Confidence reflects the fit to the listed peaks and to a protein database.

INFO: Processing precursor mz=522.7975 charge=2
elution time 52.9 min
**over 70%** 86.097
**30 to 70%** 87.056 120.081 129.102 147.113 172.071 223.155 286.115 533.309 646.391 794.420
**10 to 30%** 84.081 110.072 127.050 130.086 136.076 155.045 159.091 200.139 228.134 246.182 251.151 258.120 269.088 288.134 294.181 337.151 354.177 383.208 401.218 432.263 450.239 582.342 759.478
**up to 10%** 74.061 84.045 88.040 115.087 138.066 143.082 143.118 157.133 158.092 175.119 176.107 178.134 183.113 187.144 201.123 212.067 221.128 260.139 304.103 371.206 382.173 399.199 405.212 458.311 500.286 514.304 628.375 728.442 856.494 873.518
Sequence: GNNLLTWVK - confident, 99%
Mods: none | Bonds covered: 7 of 8 | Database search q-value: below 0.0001 | Neutral mass: 1043.580 Da | Order not shown by the fragments: G1-N2
Identified fragments: 147.113: y1, 246.182: y2, 432.263: y3, 533.309: y4, 646.391: y5, 759.478: y6, 873.518: y7, 172.071: b2, 286.115: b3, 399.199: b4, 129.102: y1-H2O, 130.086: y1-NH3, 856.494: y7-NH3, 155.045: b2-NH3, 269.088: b3-NH3, 382.173: b4-NH3, 258.120: a3, 371.206: a4, 200.139: int. NL-CO, 228.134: int. NL, 260.139: int. TW-CO, 288.134: int. TW, 383.208: int. LTW-H2O, 401.218: int. LTW, 500.286: int. LTWV, 514.304: int. LLTW, 74.061: T immonium, 84.081: K-NH3 immonium, 86.097: L/I immonium, 87.056: N immonium, 159.091: W immonium

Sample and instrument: Material from Maribacter sp. MAR_2009_72 was analysed. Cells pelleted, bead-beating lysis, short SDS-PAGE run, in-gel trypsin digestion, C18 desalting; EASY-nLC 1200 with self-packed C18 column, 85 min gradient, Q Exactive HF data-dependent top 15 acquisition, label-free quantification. Experimental condition: strain: MAR_2009_72 (DSM 29384); material: cells; medium: HaHa_100V with 0.3 g/L casamino acids; treatment: galactose; dose: 2 g/L; time: harvest at OD600 0.25. The proteins were cleaved with trypsin. How were the spectra acquired? On Q Exactive HF, using HCD.